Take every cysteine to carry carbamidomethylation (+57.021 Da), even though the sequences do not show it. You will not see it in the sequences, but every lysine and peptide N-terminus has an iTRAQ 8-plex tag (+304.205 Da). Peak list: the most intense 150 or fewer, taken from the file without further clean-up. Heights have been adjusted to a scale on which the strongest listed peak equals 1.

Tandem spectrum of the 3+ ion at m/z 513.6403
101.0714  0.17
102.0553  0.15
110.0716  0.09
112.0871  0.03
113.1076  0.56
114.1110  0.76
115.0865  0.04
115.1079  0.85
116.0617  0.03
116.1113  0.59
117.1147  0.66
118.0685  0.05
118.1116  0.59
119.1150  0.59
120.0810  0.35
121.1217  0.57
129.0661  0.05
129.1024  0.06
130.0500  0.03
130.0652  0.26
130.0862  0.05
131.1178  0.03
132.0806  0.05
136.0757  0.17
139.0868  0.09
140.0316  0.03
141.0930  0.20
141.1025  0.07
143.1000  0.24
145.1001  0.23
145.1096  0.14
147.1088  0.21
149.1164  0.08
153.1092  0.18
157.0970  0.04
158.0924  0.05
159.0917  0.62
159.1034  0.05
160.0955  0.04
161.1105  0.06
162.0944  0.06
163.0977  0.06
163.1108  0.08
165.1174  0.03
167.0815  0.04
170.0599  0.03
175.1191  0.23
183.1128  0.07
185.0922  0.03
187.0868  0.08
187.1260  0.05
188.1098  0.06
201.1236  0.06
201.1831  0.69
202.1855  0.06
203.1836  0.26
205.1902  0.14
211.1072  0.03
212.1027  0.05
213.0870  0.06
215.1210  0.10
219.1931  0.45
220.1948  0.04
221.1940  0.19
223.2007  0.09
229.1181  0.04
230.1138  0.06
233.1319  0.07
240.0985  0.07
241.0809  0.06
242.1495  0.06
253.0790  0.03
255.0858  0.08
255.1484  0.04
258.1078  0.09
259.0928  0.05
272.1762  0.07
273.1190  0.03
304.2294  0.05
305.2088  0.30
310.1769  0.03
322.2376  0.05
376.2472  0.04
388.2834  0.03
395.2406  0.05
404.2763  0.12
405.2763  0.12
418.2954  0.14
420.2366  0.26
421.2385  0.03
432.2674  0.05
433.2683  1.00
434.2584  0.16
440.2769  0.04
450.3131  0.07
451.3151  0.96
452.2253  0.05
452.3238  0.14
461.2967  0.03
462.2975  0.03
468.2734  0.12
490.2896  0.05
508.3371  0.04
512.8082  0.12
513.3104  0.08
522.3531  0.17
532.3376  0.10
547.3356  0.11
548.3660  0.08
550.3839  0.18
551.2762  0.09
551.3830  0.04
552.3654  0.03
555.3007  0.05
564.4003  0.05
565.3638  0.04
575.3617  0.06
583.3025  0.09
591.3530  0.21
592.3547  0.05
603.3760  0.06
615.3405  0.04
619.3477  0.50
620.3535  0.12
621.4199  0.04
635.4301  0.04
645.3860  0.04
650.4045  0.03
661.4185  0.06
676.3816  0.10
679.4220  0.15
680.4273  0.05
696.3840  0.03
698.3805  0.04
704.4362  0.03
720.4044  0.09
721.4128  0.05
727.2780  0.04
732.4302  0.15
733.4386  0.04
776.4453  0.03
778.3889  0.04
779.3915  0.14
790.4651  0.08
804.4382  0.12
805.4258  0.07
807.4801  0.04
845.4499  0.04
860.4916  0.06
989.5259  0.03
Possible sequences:
  QWLQEVK | 99%
Calculated monoisotopic mass: 1537.9078 Da | Matched intensity: 50% | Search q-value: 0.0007 | Protein match: Aspartate aminotransferase, mitochondrial (GOT2, P00505) | Species: Homo sapiens | Measured neutral mass: 1537.899 Da | Residues the ladder does not order: none
Annotated peaks:
* 101.0714 = Q immonium
* 102.0553 = E immonium
* 113.1076 = reporter
* 114.1110 = reporter
* 115.1079 = reporter
* 116.1113 = reporter
* 117.1147 = reporter
* 118.1116 = reporter
* 119.1150 = reporter
* 121.1217 = reporter
* 159.0917 = W immonium
* 160.0955 = W immonium isotope
* 305.2088 = cleaved tag
* 395.2406 = y4-H2O++
* 405.2763 = a1
* 433.2683 = b1
* 451.3151 = y1
* 550.3839 = y2
* 551.3830 = y2 isotope
* 591.3530 = a2
* 592.3547 = a2 isotope
* 619.3477 = b2
* 620.3535 = b2 isotope
* 661.4185 = y3-H2O
* 679.4220 = y3
* 680.4273 = y3 isotope
* 704.4362 = a3
* 732.4302 = b3
* 733.4386 = b3 isotope
* 790.4651 = y4-NH3
* 807.4801 = y4
* 860.4916 = b4
* 989.5259 = b5

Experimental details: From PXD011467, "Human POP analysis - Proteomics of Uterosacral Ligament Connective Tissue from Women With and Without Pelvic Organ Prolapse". The material is from Homo sapiens. Conditions of this sample: material: uterosacral ligament connective tissue. The peptides come from proteins digested with trypsin. Acquisition instrument: Q Exactive.